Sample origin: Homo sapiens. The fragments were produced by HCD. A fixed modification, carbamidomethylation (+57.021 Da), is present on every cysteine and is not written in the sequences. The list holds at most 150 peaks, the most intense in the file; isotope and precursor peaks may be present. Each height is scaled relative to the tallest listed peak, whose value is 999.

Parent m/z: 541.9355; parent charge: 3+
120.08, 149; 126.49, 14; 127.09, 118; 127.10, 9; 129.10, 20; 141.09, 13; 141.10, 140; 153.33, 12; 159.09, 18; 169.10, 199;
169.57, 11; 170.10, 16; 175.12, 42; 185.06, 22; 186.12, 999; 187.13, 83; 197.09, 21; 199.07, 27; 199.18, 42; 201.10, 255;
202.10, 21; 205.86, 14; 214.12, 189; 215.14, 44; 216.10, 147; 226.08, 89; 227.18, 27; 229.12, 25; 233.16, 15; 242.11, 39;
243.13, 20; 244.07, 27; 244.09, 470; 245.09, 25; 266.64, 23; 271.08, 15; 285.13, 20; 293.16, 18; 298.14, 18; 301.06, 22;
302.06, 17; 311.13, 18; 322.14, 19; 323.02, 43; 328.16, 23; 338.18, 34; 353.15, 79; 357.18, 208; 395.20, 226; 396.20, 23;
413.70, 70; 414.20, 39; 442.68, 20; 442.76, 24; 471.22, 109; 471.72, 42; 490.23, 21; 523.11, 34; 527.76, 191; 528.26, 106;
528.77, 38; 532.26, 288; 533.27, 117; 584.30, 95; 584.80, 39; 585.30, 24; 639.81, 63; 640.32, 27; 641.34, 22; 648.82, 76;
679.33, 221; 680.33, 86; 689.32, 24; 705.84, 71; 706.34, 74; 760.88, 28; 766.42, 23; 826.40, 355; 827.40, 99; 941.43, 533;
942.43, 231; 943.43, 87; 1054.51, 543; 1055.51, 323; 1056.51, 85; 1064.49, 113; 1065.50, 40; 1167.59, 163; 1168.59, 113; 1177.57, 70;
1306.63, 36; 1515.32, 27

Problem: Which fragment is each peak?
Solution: 175.12 -> y(1)+ +R, 338.18 -> y(2)+ +Y, 395.20 -> y(3)+ +G, 532.26 -> y(4)+ +H, 266.64 -> y(4)++, 679.33 -> y(5)+ +F, 826.40 -> y(6)+ +F, 413.70 -> y(6)++, 941.43 -> y(7)+ +D, 471.22 -> y(7)++, 1054.51 -> y(8)+ +L, 527.76 -> y(8)++, 1167.59 -> y(9)+ +I, 584.30 -> y(9)++, 648.82 -> y(10)++ +E, 705.84 -> y(11)++ +N, 214.12 -> b(2)+ +NV, 328.16 -> b(3)+ +N, 639.81 -> y(10)-H2O++, 197.09 -> b(2)-NH3+, 311.13 -> b(3)-NH3+, 186.12 -> a(2)+, 199.18 -> int IL-CO, 215.14 -> int EI-CO, 216.10 -> int NE-CO, 226.08 -> int NE-H2O, 227.18 -> int IL, 229.12 -> int LD, 243.13 -> int EI, 244.09 -> int NE, 285.13 -> int FH, 357.18 -> int NEI, 120.08 -> F immonium, 187.13 -> a(2)+ isotope, 245.09 -> int NE isotope, 396.20 -> y(3)+ isotope, 414.20 -> y(6)++ isotope, 471.72 -> y(7)++ isotope, 528.26 -> y(8)++ isotope, 528.77 -> y(8)++ 2nd isotope, 533.27 -> y(4)+ isotope, 640.32 -> y(10)-H2O++ isotope, 680.33 -> y(5)+ isotope, 706.34 -> y(11)++ isotope, 827.40 -> y(6)+ isotope, 942.43 -> y(7)+ isotope, 943.43 -> y(7)+ 2nd isotope, 1055.51 -> y(8)+ isotope, 1056.51 -> y(8)+ 2nd isotope, 1168.59 -> y(9)+ isotope

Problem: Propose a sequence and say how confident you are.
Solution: NVNEILDFFHGYR
Chance of being right: 0.99
Not ruled out: -

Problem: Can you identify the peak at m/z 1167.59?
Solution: The ion observed at m/z 1167.59 is y(9)+. It represents the last 9 residues (ILDFFHGYR), charge 1+.